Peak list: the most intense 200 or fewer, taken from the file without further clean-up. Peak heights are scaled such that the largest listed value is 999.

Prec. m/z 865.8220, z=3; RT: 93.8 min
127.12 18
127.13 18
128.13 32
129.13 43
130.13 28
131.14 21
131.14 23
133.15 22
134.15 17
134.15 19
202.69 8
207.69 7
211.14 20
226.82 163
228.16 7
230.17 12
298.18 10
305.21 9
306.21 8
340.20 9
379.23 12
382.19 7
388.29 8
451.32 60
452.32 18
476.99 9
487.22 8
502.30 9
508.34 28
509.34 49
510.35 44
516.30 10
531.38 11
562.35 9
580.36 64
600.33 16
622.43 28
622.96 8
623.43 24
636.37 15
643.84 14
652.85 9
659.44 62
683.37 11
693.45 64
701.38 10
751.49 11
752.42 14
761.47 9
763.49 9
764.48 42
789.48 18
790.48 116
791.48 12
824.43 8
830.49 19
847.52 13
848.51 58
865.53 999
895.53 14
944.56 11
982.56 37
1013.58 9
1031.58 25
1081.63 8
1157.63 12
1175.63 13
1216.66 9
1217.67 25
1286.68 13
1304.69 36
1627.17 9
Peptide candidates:
1. (tmtpro)-LLQMPGSWSPLVSMAIEK(tmtpro) 99%
Modified residues: a TMTpro tag on the N-terminus and a TMTpro tag on K18
Precursor error: -0.8 ppm
Matched intensity: 35%
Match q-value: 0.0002
Species: Bdellovibrio bacteriovorus
Precursor neutral mass: 2594.444 Da
Order not shown by the fragments: L1-L2, P5-G6, P10-L11
Fragment matches:
- 127.12: reporter
- 127.13: reporter
- 128.13: reporter
- 129.13: reporter
- 130.13: reporter
- 131.14: reporter
- 131.14: reporter
- 133.15: reporter
- 134.15: reporter
- 134.15: reporter
- 211.14: internal PL
- 298.18: internal SPL
- 305.21: cleaved tag
- 451.32: y1
- 452.32: y1 isotope
- 531.38: b2
- 562.35: y2-H2O
- 580.36: y2
- 659.44: b3
- 693.45: y3
- 764.48: y4
- 790.48: b4
- 791.48: b4 isotope
- 895.53: y5
- 944.56: b6
- 982.56: y6
- 1013.58: b7-H2O
- 1031.58: b7
- 1081.63: y7
- 1217.67: b8
- 1286.68: b9-H2O
- 1304.69: b9

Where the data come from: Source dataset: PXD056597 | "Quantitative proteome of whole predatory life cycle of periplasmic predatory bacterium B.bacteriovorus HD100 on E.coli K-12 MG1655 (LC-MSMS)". Source organism: Bdellovibrio bacteriovorus HD100. Recorded for this sample: strain: HD100 and K-12 MG1655; material: cell pellet; genotype: wild type; medium: Ca/HEPES buffer. Proteolysis: trypsin. These spectra were measured on Orbitrap Fusion Lumos.